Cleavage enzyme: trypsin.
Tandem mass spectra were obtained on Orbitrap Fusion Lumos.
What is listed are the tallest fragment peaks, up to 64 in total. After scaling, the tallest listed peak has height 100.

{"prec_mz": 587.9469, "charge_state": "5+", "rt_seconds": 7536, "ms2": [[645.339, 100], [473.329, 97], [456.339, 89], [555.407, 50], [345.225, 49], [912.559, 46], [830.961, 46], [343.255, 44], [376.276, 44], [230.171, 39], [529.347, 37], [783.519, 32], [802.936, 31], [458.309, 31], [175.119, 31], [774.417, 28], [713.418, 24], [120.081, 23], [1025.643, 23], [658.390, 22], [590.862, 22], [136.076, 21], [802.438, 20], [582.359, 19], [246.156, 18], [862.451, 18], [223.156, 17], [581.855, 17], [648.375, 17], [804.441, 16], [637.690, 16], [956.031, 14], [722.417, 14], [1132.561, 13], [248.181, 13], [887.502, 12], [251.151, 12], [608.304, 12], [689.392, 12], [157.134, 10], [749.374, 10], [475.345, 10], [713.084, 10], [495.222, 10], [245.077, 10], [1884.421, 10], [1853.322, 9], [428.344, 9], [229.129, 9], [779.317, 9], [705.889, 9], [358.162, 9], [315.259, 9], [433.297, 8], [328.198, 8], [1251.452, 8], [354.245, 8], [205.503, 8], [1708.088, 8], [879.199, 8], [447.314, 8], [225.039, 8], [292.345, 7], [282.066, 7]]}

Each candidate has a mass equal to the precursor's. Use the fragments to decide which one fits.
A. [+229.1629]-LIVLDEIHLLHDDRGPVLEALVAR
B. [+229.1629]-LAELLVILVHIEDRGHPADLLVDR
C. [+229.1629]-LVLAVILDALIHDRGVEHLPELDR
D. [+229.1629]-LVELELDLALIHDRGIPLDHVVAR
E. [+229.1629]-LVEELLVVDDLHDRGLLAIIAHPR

Candidate A.

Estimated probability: 99%
Annotated peaks: y1 at 175.119, y2 at 246.156, y3 at 345.225, y4 at 458.309, y5 at 529.347, y6 at 658.390, y11++ at 590.862, y12++ at 648.375, y13++ at 705.889, y14++ at 774.417, y15++ at 830.961, y16++ at 887.502, y17++ at 956.031, y17+++ at 637.690, b1 at 343.255, b2 at 456.339, b3 at 555.407, b5 at 783.519, b6 at 912.559, b7 at 1025.643, b8++ at 581.855, b16+++ at 689.392, b17+++ at 722.417, y2-NH3 at 229.129, y3-NH3 at 328.198, a1 at 315.259, a2 at 428.344, internal-IH-CO at 223.156, internal-DE at 245.077, internal-IH at 251.151, internal-LDE at 358.162, internal-DEIH at 495.222, whole tag at 230.171, b8++ iso1 at 582.359